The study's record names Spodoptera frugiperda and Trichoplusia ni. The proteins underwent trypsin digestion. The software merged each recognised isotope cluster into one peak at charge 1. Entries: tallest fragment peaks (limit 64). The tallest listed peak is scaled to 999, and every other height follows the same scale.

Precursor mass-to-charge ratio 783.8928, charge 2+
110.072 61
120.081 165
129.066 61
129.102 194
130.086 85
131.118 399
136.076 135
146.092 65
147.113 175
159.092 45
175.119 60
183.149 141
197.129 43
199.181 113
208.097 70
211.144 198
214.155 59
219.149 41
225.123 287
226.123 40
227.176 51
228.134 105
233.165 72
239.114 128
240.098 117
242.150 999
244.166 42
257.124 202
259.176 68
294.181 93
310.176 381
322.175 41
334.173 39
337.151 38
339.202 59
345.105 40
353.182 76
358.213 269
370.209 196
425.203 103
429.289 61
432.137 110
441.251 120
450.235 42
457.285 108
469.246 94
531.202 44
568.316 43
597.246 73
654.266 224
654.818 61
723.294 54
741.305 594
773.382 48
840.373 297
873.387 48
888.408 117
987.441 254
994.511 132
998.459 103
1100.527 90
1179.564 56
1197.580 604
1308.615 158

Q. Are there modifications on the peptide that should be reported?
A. None.

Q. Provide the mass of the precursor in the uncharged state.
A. 1565.771 Da, i.e. (m/z − 1.00728) × 2.

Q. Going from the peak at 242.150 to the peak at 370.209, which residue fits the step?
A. Gap 128.059: glutamine (Q), residue mass 128.059.

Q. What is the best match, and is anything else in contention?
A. IQQPLFVSGGDDYK
Confidence: almost certain, 99%

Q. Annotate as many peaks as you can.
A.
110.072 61 unassigned
120.081 165 immonium F
129.066 61 unassigned
129.102 194 y(1)-H2O
130.086 85 y(1)-NH3
131.118 399 unassigned
136.076 135 immonium Y
146.092 65 unassigned
147.113 175 y(1)
159.092 45 unassigned
175.119 60 unassigned
183.149 141 PL-CO internal
197.129 43 unassigned
199.181 113 unassigned
208.097 70 unassigned
211.144 198 PL internal
214.155 59 a(2)
219.149 41 unassigned
225.123 287 b(2)-NH3
226.123 40 unassigned
227.176 51 unassigned
228.134 105 unassigned
233.165 72 unassigned
239.114 128 unassigned
240.098 117 unassigned
242.150 999 b(2)
244.166 42 unassigned
257.124 202 QQ internal
259.176 68 unassigned
294.181 93 unassigned
310.176 381 y(2)
322.175 41 unassigned
334.173 39 FVS internal
337.151 38 unassigned
339.202 59 QPL internal
345.105 40 GGDD internal
353.182 76 b(3)-NH3
358.213 269 PLF internal
370.209 196 b(3)
425.203 103 y(3)
429.289 61 unassigned
432.137 110 unassigned
441.251 120 unassigned
450.235 42 b(4)-NH3
457.285 108 unassigned
469.246 94 unassigned
531.202 44 unassigned
568.316 43 unassigned
597.246 73 y(5)
654.266 224 unassigned
654.818 61 unassigned
723.294 54 y(7)-H2O
741.305 594 y(7)
773.382 48 unassigned
840.373 297 y(8)
873.387 48 unassigned
888.408 117 unassigned
987.441 254 y(9)
994.511 132 unassigned
998.459 103 unassigned
1100.527 90 y(10)
1179.564 56 y(11)-H2O
1197.580 604 y(11)
1308.615 158 y(12)-NH3

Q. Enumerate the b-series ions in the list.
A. b2 and b3.

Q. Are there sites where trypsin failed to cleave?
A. Missed sites: 0.